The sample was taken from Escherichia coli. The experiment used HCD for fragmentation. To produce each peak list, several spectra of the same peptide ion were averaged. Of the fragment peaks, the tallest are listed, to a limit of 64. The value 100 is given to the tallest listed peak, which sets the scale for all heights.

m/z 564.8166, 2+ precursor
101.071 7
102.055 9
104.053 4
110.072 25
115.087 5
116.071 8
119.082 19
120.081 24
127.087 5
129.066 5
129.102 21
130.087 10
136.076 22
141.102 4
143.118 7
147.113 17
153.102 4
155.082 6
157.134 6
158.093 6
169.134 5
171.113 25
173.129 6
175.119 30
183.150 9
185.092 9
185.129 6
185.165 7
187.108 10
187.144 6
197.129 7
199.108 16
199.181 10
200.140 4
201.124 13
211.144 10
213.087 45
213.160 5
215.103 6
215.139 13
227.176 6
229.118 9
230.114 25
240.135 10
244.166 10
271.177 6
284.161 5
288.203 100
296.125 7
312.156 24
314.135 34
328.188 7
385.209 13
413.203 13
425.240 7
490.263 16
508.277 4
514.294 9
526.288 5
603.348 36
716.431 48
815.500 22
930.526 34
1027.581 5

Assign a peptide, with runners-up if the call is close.
* TPDVLLSDIR - confident, 99%

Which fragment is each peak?
288.203 y2
716.431 y6
213.087 internal-PD
603.348 y5
314.135 b3
930.526 y8
175.119 y1
171.113 a2
312.156 internal-PDV
815.500 y7
490.263 y4
199.108 b2
385.209 a4
201.124 internal-LS
413.203 b4
199.181 internal-LL-CO
187.108 internal-DV-CO
185.092 internal-PD-CO
229.118 internal-DI
514.294 y9 2+
185.165 internal-VL-CO
296.125 b3-H2O
425.240 internal-PDVL
328.188 internal-DVL
215.103 internal-DV
271.177 y2-NH3
173.129 internal-LS-CO
158.093 y1-NH3
227.176 internal-LL
526.288 b5
1027.581 y9
213.160 internal-VL
508.277 b5-H2O

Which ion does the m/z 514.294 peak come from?
mz=514.294; ion=y9 2+; description=the last 9 residues (PDVLLSDIR), charge 2+

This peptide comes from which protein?
DNA-binding transcriptional regulator NtrC (glnG, P0AFB8), residues 47 to 56.